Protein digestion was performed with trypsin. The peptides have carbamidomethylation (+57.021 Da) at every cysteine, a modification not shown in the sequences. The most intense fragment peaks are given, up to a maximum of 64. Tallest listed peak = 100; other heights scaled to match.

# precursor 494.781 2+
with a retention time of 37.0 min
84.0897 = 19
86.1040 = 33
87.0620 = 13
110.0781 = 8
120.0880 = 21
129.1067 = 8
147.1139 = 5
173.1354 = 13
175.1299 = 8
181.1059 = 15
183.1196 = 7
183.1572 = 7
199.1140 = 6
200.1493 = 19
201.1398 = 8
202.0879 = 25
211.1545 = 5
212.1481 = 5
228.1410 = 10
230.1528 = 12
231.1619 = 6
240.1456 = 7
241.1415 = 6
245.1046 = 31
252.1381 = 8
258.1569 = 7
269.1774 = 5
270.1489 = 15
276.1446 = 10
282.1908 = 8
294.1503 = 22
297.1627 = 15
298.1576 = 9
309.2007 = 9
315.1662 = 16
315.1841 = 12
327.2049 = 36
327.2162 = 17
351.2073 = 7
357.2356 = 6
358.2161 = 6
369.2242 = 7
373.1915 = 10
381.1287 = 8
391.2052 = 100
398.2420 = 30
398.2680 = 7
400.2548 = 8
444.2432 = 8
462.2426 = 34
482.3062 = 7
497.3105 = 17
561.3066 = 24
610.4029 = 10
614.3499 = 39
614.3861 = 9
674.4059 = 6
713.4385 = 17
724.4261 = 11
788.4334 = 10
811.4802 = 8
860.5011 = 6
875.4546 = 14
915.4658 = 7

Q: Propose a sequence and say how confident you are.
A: LSNLVAPM(ox)K 0.99

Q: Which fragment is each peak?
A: y1 147.1139 | y2-CH4SO 230.1528 | y2 294.1503 | b3 315.1662 | y3-CH4SO 327.2049 | y3-H2O 373.1915 | y3 391.2052 | y4-CH4SO 398.2420 | y4 462.2426 | y5-CH4SO 497.3105 | y5 561.3066 | y7 788.4334 | y8 875.4546

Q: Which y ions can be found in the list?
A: y1, y2, y3, y4, y5, y7 and y8.

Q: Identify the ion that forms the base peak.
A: Ion: y3. m/z: 391.2052. Corresponds to the last 3 residues (PMK), charge 1+.

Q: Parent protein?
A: Aspartate ammonia-lyase (aspA, P56149, Helicobacter pylori), residues 155 to 163.